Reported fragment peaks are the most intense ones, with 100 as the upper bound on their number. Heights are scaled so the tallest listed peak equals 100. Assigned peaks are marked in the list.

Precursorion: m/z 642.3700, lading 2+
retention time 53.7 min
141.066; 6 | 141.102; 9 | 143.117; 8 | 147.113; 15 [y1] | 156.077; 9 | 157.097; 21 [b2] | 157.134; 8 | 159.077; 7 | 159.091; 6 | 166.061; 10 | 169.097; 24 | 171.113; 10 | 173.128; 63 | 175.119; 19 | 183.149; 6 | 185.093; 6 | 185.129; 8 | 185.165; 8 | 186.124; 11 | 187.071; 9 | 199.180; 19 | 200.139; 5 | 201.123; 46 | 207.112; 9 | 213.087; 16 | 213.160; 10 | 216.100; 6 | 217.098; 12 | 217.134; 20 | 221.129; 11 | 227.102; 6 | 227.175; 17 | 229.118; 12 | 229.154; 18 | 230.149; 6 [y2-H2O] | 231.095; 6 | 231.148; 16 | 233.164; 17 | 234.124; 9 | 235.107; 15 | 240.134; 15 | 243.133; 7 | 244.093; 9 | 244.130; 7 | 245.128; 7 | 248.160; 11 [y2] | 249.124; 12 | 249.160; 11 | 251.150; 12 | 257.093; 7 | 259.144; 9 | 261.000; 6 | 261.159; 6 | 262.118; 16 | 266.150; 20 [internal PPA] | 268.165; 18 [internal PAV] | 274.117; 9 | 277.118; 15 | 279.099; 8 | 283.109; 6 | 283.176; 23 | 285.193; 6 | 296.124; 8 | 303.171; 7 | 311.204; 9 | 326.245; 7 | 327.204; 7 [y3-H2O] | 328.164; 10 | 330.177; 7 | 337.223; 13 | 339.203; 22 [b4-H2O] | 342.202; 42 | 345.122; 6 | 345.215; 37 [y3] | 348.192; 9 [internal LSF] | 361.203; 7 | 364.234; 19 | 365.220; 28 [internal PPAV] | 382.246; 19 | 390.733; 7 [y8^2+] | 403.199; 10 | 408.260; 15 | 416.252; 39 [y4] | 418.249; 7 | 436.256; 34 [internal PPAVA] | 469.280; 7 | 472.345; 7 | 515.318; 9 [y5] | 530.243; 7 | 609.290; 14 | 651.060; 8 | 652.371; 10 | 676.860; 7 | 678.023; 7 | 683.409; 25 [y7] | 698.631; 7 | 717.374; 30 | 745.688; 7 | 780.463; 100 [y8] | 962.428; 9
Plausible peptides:
* GVLSFPPAVAPTK (very strong, 99%)
PTMs: none
Molecular formula: C61H98N14O16
Monoisotopic mass: 1282.7285 Da
Share of listed intensity explained: 29%
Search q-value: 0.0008
Species: Madurella mycetomatis
Stretches of unproven order: G1-V2, L3-F5, P7-A8

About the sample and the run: The sample was taken from Madurella mycetomatis. Experimental condition: strain: MM55; material: mycelia; treatment: iron limitation; time: 7 days; medium: iron-deplete yeast nitrogen base with glucose and glutamine, pH 6.5; extract: SDS lysate, FASP tryptic digest. The peptides result from digestion with trypsin. Fragment spectra were generated by HCD and measured on Q Exactive.